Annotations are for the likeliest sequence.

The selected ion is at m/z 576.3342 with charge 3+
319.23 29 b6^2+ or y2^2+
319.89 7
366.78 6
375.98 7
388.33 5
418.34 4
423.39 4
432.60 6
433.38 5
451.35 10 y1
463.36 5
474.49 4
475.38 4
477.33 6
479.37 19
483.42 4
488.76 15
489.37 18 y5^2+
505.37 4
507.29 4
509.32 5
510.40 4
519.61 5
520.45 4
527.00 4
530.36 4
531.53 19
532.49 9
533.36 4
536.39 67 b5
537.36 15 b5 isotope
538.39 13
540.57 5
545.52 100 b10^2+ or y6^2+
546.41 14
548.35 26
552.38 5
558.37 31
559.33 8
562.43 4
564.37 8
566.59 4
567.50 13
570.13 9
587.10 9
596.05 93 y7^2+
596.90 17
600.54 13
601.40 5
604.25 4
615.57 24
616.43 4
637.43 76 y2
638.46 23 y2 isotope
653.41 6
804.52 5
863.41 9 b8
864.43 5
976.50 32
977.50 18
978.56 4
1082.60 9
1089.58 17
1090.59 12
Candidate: M[Oxidation]LSSTTILVQWK[TMTpro], 55%
Measured neutral mass: 1725.981 Da

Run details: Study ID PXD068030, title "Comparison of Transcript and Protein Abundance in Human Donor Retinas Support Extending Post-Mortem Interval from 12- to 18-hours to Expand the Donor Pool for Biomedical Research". Sample from Homo sapiens. Recorded for this sample: material: retina (macular punch inferior to fovea); mixed in multiplex: post-mortem interval 12 h and 18 h, 7 donors; fraction: high pH fraction 30% acetonitrile. The protease used was trypsin. The instrument was Orbitrap Eclipse, and the fragmentation method was CID. Expect fragment mass errors of up to 0.5 m/z.